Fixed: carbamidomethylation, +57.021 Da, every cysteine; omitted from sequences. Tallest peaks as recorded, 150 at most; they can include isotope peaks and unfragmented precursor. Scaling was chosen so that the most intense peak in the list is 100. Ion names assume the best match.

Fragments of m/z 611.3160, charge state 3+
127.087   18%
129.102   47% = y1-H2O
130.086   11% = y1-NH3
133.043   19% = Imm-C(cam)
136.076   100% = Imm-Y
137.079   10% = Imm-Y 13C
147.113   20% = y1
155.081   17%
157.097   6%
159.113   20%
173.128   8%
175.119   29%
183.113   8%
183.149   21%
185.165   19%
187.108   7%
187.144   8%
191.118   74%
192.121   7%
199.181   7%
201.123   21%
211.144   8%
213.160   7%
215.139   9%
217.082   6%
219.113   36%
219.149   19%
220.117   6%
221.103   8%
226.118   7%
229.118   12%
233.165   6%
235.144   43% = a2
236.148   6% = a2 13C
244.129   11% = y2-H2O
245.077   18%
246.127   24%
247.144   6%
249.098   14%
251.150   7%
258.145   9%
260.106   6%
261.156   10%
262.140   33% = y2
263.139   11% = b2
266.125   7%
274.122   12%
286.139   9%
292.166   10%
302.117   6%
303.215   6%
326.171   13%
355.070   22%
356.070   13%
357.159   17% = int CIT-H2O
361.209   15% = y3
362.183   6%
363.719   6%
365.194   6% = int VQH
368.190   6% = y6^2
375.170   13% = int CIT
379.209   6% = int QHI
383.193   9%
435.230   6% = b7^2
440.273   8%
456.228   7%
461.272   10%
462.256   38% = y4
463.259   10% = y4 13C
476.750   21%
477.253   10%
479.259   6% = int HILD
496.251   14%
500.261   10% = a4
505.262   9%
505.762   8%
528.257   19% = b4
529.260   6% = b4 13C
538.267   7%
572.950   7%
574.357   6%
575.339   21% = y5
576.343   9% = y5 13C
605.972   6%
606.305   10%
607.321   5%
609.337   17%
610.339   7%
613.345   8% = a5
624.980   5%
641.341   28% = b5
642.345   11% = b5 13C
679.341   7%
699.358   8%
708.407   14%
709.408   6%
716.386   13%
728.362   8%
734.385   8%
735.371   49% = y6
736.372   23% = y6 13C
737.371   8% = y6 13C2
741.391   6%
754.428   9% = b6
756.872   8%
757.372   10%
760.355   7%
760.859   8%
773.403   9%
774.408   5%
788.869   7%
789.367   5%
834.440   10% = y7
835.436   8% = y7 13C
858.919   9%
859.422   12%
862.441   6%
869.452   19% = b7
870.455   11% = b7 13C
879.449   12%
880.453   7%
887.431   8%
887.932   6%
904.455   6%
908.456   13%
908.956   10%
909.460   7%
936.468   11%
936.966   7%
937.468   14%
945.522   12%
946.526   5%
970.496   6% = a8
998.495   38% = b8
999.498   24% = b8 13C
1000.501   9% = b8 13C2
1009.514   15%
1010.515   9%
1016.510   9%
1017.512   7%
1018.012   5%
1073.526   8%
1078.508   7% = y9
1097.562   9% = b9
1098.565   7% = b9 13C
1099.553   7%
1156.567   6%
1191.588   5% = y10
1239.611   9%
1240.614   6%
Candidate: YVQHILDEVCITVN[Deamidated]K
Probability: 0.98
Runners-up: none in contention
Molecular formula: C81H130N20O26S
Monoisotopic mass: 1830.9186 Da
Precursor error: +4.1 ppm
Bond coverage: 12 of 14
Protein match: Serine hydroxymethyltransferase (glyA, A3DEB1)
Neutral mass: 1830.926 Da
Order not fixed by the main ion series: Y1-V2, Q3-H4

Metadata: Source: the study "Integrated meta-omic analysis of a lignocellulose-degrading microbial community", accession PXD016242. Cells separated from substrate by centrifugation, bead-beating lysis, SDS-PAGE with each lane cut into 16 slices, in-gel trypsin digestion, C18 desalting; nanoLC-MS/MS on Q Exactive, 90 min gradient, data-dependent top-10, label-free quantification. The sample: organism: SEM1b microbial consortium (Ruminiclostridium thermocellum, Coprothermobacter proteolyticus, Methanothermobacter thermautotrophicus and others); material: cells from culture; medium: spruce cellulose medium; time: 23 h. Digestion enzyme: trypsin. These are HCD spectra acquired on Q Exactive.